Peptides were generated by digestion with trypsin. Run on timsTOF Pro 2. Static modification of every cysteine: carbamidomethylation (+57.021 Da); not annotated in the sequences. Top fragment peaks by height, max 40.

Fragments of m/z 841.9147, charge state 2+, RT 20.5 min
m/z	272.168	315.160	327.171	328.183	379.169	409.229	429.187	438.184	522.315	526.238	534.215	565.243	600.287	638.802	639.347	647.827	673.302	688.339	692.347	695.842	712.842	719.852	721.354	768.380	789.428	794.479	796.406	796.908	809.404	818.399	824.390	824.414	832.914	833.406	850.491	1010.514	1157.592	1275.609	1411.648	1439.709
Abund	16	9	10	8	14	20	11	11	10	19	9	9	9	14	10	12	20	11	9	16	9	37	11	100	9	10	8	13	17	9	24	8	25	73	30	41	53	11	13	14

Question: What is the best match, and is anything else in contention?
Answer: FPGSHFCGGTLIHPR, probability 99%

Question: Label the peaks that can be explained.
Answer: {"y2 +PR": 272.168, "y3 +H": 409.229, "y4 +I": 522.315, "y8": 850.491, "y9 +C": 1010.514, "y10 +F": 1157.592, "y11++ +H": 647.827, "y13++ +GS": 719.852, "y14++ +P": 768.380, "b5": 526.238, "b6 +F": 673.302, "b13": 1411.648, "p-H2O++": 832.914, "p-NH3++": 833.406, "int PGSH": 379.169, "int GSHF": 429.187}

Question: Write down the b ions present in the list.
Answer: b5, b6 and b13.

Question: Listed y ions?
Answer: y2, y3, y4, y8, y9, y10, y11, y13 and y14.

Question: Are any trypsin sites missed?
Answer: None.

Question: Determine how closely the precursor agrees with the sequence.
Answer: Computed m/z 841.9146, giving +0.1 ppm error.